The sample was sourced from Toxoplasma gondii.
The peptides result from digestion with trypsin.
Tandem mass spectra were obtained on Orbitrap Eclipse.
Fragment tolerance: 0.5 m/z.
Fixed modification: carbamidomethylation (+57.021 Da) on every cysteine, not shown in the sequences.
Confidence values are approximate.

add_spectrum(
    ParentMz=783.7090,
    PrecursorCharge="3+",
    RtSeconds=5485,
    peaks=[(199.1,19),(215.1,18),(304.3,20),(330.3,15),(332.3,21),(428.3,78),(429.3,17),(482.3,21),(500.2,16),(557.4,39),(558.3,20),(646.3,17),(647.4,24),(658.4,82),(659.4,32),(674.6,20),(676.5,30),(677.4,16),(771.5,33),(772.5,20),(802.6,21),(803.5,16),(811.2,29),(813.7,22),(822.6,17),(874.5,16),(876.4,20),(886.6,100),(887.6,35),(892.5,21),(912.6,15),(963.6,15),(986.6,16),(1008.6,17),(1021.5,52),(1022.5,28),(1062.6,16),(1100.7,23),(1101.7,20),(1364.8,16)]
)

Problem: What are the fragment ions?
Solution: 428.3: y4; 429.3: y4 M+1; 482.3: b5-H2O; 500.2: b5; 557.4: y5; 647.4: b6; 658.4: y6; 659.4: y6 M+1; 771.5: y7; 772.5: y7 M+1; 874.5: b9-H2O; 886.6: y8; 887.6: y8 M+1; 892.5: b9; 1021.5: b10; 1022.5: b10 M+1; 1100.7: y10; 1101.7: y10 M+1; 1364.8: b13

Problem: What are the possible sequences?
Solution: DPSSLFSSAEVEDVDLTEPVGR (0.99)

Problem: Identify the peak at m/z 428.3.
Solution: The peak at m/z 428.3 belongs to y4, i.e. the last 4 residues (PVGR), charge 1+.